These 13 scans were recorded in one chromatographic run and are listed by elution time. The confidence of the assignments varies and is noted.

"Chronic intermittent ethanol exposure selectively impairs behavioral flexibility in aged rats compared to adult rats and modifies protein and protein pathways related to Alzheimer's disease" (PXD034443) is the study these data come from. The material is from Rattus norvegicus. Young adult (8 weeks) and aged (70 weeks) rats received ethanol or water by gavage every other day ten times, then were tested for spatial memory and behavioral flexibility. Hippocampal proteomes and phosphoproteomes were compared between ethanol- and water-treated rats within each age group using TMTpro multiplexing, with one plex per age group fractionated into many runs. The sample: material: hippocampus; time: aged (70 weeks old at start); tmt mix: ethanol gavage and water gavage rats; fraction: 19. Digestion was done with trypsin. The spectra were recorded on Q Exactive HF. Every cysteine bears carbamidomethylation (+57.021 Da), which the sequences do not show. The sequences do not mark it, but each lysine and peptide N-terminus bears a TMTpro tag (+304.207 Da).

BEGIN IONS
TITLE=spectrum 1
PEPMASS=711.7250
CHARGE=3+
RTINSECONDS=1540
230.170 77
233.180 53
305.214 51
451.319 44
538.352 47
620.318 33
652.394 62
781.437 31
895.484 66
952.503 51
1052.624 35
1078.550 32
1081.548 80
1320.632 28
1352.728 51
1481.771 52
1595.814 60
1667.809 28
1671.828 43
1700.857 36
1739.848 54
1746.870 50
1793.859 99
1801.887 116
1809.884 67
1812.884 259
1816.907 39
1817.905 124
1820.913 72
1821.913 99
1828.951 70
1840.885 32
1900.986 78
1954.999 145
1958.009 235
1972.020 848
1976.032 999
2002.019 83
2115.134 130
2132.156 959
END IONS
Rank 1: GEEKGENENSK (prob. 90%)
Mods: only the fixed ones; Backbone bonds with an ion: 7 of 10
Annotation:
cleaved tag	305.21
y1	451.32
y2	538.35
b3	620.32
y3	652.39
y4	781.44
y5	895.48
b4	1052.62
y7	1081.55
b7	1352.73
b8	1481.77
b9	1595.81

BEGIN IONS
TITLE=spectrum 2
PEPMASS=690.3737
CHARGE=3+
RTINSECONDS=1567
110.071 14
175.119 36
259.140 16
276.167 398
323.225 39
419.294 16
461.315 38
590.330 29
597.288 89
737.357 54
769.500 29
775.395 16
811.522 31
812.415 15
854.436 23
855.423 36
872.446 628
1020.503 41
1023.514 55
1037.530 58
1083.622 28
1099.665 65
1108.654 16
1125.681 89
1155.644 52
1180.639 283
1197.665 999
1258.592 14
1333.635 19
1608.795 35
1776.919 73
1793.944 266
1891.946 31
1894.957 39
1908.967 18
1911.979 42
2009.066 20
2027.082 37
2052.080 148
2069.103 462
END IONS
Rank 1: RPPRPSSDPPSSLDTR (prob. 90%)
Mods: only the fixed ones; Backbone bonds with an ion: 6 of 15
Annotation:
y1	175.12
y2-NH3	259.14
y2	276.17
b1	461.32
b8-H2O++	590.33
int. PPSSLD	597.29
y7	775.40
b4	811.52
y8-H2O	854.44
y8-NH3	855.42
y8	872.45
b8-NH3	1180.64
b8	1197.67
y12	1258.59
y15	1608.80
b14-NH3	1776.92
b14	1793.94
precursor	2069.10

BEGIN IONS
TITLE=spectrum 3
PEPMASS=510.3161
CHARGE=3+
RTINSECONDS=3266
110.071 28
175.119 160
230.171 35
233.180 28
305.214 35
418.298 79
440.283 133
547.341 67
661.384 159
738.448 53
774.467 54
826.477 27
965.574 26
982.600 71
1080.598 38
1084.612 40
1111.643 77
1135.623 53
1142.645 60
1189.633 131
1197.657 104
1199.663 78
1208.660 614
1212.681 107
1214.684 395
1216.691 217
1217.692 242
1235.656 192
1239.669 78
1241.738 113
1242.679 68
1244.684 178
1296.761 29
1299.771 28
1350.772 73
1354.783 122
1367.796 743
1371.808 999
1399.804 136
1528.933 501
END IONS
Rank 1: LEFEKVR (prob. 35%); else LEDKFLR (prob. 25%); else something unlisted (prob. 40%)
More than one sequence is compatible with the scan.
Annotation, assuming the first:
y1	175.12
cleaved tag	305.21
b1	418.30
b2	547.34
y5-NH3	965.57
y5	982.60
y6	1111.64
precursor	1528.93

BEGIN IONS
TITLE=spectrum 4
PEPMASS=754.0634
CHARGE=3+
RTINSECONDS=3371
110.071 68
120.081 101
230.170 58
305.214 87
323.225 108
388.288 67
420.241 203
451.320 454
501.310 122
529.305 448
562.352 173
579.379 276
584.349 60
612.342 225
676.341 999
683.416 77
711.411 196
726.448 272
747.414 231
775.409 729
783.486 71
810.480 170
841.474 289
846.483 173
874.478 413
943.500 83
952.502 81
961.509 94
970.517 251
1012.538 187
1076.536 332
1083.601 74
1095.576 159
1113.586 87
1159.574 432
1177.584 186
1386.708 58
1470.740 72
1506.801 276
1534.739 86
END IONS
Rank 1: SHM(+15.99)VVSDTLEDFQK (prob. 99%)
Mods: oxidation on M3; Backbone bonds with an ion: 12 of 13
Annotation:
imm. H	110.07
imm. F	120.08
cleaved tag	305.21
y1	451.32
a2	501.31
b2	529.31
y2-NH3	562.35
y2	579.38
b3-CH4SO	612.34
b3	676.34
b4-CH4SO	711.41
y3	726.45
a4	747.41
b4	775.41
b5-CH4SO	810.48
y4	841.47
a5	846.48
b5	874.48
b6-H2O	943.50
y5-H2O	952.50
b6	961.51
y5	970.52
b7-CH4SO	1012.54
b7	1076.54
y6	1083.60
b8-CH4SO	1113.59
b8-H2O	1159.57
b8	1177.58
y9	1386.71
b11-CH4SO	1470.74
b11	1534.74

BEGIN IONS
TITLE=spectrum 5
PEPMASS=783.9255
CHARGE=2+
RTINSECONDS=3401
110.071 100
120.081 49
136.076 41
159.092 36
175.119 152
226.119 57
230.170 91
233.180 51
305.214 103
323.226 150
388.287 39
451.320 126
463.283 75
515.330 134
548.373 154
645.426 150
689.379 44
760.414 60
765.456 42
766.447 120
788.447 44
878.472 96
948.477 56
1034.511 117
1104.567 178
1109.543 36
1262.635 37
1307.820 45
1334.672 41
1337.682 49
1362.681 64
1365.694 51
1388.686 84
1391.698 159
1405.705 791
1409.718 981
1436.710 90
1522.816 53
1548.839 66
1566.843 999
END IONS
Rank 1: GTPEAYEGLGIR (prob. 99%)
Mods: only the fixed ones; Backbone bonds with an ion: 6 of 11
Annotation:
imm. Y	136.08
y1	175.12
cleaved tag	305.21
b2	463.28
y5	515.33
b4	689.38
b5	760.41
y8	878.47
b7-H2O	1034.51
y10	1104.57
b8	1109.54
precursor	1566.84

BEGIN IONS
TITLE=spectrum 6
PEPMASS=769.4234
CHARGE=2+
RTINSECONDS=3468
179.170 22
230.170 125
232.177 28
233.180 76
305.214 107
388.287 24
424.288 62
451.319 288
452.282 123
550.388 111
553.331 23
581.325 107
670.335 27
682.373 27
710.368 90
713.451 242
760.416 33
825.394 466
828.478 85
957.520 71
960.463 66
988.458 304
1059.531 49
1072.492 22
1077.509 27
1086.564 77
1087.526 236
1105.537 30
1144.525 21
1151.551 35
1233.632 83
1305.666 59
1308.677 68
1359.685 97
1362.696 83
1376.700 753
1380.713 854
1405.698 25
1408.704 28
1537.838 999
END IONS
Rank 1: FEEDYVK (prob. 99%)
Mods: only the fixed ones; Backbone bonds with an ion: 6 of 6
Annotation:
cleaved tag	305.21
a1	424.29
y1	451.32
b1	452.28
y2	550.39
a2	553.33
b2	581.33
a3	682.37
b3	710.37
y3	713.45
precursor-H2O++	760.42
b4	825.39
y4	828.48
y5	957.52
a5	960.46
b5	988.46
a6	1059.53
y6	1086.56
b6	1087.53
precursor	1537.84

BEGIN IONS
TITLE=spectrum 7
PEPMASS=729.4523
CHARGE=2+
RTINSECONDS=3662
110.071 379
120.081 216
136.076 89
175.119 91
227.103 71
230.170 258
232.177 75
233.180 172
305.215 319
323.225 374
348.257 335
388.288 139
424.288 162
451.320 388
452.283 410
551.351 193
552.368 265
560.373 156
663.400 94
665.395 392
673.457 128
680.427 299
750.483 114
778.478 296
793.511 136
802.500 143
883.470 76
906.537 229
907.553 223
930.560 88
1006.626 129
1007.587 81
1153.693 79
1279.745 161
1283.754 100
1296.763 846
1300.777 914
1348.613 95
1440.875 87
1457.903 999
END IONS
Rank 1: FVNIQTK (prob. 99%)
Mods: only the fixed ones; Backbone bonds with an ion: 6 of 6
Annotation:
imm. F	120.08
cleaved tag	305.22
a1	424.29
y1	451.32
b1	452.28
b2	551.35
y2	552.37
y3-NH3	663.40
b3	665.40
y3	680.43
a4	750.48
b4	778.48
y4	793.51
b5	906.54
y5	907.55
y6	1006.63
b6	1007.59
precursor	1457.90

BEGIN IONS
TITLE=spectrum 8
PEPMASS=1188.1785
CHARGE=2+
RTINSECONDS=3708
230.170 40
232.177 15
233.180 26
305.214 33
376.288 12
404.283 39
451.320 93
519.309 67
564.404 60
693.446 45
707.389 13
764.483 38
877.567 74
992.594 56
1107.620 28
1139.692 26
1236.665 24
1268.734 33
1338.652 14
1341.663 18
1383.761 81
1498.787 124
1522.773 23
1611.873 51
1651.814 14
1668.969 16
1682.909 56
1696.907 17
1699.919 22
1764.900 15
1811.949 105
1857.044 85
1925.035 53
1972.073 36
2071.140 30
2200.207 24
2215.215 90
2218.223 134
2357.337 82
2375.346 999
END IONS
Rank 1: VDSTKEDDLAELK (prob. 99%)
Mods: only the fixed ones; Backbone bonds with an ion: 11 of 12
Annotation:
cleaved tag	305.21
a1	376.29
b1	404.28
y1	451.32
b2	519.31
y2	564.40
y3	693.45
b4	707.39
y4	764.48
y5	877.57
y6	992.59
y7	1107.62
b5	1139.69
y8	1236.67
b6	1268.73
b7	1383.76
b8	1498.79
b9	1611.87
y9	1668.97
b10	1682.91
b11	1811.95
y11	1857.04
b12	1925.04
y12	1972.07
precursor	2375.35

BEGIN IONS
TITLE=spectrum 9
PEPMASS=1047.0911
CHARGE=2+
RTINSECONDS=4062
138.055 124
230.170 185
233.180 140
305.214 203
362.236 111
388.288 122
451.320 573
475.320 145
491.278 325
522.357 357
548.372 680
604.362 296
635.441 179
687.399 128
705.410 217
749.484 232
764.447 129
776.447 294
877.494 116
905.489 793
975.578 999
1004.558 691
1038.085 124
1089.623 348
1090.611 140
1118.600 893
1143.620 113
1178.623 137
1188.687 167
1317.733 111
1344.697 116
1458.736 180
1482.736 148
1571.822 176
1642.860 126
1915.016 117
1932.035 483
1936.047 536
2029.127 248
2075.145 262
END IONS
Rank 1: GLETAEVNPENLAK (prob. 99%)
Mods: only the fixed ones; Backbone bonds with an ion: 12 of 13
Annotation:
cleaved tag	305.21
b1	362.24
y1	451.32
b2	475.32
y2	522.36
b3	604.36
y3	635.44
b4-H2O	687.40
b4	705.41
y4	749.48
b5	776.45
a6	877.49
b6	905.49
y6	975.58
b7	1004.56
precursor-H2O++	1038.09
y7	1089.62
a8	1090.61
b8	1118.60
y8	1188.69
y9	1317.73
b10	1344.70
b11	1458.74
b12	1571.82
b13	1642.86

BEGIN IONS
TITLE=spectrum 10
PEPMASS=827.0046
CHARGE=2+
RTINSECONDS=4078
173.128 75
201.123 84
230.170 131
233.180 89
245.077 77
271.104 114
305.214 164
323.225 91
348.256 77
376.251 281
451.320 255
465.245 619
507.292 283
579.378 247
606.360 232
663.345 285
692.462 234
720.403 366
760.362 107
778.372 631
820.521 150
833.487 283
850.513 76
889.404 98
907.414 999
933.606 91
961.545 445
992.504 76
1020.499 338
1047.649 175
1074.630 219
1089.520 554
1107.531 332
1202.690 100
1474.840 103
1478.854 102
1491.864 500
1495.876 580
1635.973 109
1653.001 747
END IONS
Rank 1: AMVNLQIQK (prob. 99%)
Mods: only the fixed ones; Backbone bonds with an ion: 8 of 8
Annotation:
cleaved tag	305.21
a1	348.26
b1	376.25
y1	451.32
b2	507.29
y2	579.38
b3	606.36
y3	692.46
b4	720.40
y4	820.52
b5	833.49
y5	933.61
b6	961.55
y6	1047.65
b7	1074.63
b8	1202.69
precursor	1653.00

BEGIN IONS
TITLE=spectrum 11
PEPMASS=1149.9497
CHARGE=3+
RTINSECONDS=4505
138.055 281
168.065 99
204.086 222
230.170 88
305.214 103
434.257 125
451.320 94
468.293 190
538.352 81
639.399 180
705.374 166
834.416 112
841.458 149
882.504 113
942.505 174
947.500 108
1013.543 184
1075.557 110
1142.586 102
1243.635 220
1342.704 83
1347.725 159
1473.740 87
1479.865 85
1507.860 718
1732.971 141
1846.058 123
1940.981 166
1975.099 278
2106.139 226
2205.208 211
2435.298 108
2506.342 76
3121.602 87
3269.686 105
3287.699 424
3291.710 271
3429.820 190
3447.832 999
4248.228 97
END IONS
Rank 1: EVGDELGAKPQLEMVTEATSDTSK (prob. 99%)
Mods: only the fixed ones; Backbone bonds with an ion: 18 of 23
Annotation:
cleaved tag	305.21
b1	434.26
y1	451.32
y2	538.35
y3	639.40
b4	705.37
b5	834.42
y5	841.46
y6	942.51
b6	947.50
y7	1013.54
b8	1075.56
y8	1142.59
y9	1243.64
y10	1342.70
y11	1473.74
a9	1479.87
b9	1507.86
b11	1732.97
b12	1846.06
y15	1940.98
b13	1975.10
b14	2106.14
b15	2205.21
b17	2435.30
b18	2506.34
precursor	3447.83

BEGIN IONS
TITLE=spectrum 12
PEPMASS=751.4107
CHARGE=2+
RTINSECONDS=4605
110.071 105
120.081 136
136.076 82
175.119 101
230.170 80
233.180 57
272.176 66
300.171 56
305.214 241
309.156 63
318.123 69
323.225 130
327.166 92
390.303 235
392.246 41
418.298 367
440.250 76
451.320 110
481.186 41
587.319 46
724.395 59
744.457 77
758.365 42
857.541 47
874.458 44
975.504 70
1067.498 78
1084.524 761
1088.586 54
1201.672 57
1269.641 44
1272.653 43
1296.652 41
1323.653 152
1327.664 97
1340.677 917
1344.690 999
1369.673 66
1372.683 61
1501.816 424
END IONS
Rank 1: IPTQLFYCR (prob. 98%)
Mods: only the fixed ones; Backbone bonds with an ion: 4 of 8
Annotation:
imm. F	120.08
imm. Y	136.08
y1	175.12
cleaved tag	305.21
int. PTQ-H2O	309.16
y2-NH3	318.12
int. PTQ	327.17
a1	390.30
b1	418.30
int. PTQL	440.25
y3-NH3	481.19
int. PTQLF	587.32
b4	744.46
y5	758.37
b5	857.54
y8-NH3	1067.50
y8	1084.52
precursor	1501.82

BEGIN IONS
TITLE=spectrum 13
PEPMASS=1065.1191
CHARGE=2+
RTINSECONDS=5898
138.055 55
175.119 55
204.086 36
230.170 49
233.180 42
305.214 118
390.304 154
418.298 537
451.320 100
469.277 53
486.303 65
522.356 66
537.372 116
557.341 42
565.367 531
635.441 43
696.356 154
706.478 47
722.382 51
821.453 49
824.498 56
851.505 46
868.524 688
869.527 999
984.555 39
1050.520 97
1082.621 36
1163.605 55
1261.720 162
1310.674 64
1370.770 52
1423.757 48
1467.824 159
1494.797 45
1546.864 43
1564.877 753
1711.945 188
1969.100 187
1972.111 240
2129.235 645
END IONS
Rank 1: TAMNVNDLFLAIAK (prob. 90%)
Mods: only the fixed ones; Backbone bonds with an ion: 9 of 13
Annotation:
cleaved tag	305.21
y1	451.32
y2	522.36
y3	635.44
y4	706.48
b4	722.38
b5	821.45
b7	1050.52
b8	1163.61
b9	1310.67
b10	1423.76
b11	1494.80
precursor	2129.24